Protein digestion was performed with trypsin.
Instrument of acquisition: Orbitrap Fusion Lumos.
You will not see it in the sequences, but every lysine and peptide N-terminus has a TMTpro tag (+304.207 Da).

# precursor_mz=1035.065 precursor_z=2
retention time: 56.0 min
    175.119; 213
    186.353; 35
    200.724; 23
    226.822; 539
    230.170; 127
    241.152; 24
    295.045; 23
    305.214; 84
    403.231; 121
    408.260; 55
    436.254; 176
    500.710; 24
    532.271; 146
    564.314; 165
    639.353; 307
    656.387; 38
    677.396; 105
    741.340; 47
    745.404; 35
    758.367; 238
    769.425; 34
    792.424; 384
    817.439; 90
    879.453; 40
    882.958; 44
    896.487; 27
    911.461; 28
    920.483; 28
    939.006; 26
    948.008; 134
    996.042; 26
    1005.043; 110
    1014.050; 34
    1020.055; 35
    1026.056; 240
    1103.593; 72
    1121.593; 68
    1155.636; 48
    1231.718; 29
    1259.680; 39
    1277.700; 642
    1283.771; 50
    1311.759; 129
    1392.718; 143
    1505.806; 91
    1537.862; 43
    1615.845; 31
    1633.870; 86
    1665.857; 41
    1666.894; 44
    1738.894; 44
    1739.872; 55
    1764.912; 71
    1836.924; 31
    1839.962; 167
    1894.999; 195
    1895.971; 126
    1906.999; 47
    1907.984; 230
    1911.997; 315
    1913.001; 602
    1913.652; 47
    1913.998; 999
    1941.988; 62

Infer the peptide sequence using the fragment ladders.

The 2+ precursor at m/z 1035.065 corresponds to a neutral mass of 2068.115 Da.

y series read C-terminus first; origin at water plus a proton (19.018):
y1 175.119: +156.101 = R
y3 403.231: +228.112 = possibly D + L/I, or E + V, or M + P
y4 532.271: +129.040 = E
y6 758.367: +226.096 = possibly E + P
y8 1277.700: +519.333 = possibly K(+304.21) + S
y9 1392.718: +115.018 = D
y10 1505.806: +113.088 = L/I
y11 1633.870: +128.064 = Q
Subtracting the last y ion from MH+: 435.25 = M with the terminal +304.21

b ladder from the N-terminus, baseline proton = 1.007:
b1 436.254: +435.247 = M with the terminal +304.21
b2 564.314: +128.060 = Q
b3 677.396: +113.082 = L/I
b4 792.424: +115.028 = D
b5 879.453: +87.029 = S
b6 1311.759: +432.306 = K(+304.21)
b8 1537.862: +226.103 = possibly E + P
b9 1666.894: +129.032 = E
b11 1894.999: +228.105 = possibly D + L/I, or E + V, or M + P, or N + N
From the final b ion to the full peptide (MH+, water subtracted): 156.11 = R

From these steps alone: MQLDSK[gap 226.103]E[gap 228.105]R. Leu and Ile weigh the same, so both are written L.

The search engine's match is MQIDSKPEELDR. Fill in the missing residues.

226.103 = PE (calculated 226.095)
228.105 = LD (calculated 228.111)
The whole peptide comes to 2068.112 Da, against 2068.115 measured.

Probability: 99%
Ion assignments:
175.119,y1
403.231,y3
532.271,y4
758.367,y6
1277.700,y8
639.353,y8²⁺
1392.718,y9
1505.806,y10
1633.870,y11
817.439,y11²⁺
436.254,b1
564.314,b2
677.396,b3
792.424,b4
879.453,b5
1311.759,b6
656.387,b6²⁺
1537.862,b8
769.425,b8²⁺
1666.894,b9
1894.999,b11
948.008,b11²⁺
741.340,y6-NH3
1259.680,y8-H2O
1615.845,y11-H2O
939.006,b11-H2O²⁺
408.260,a1
1283.771,a6
1026.056,precursor-H2O²⁺
305.214,tag ion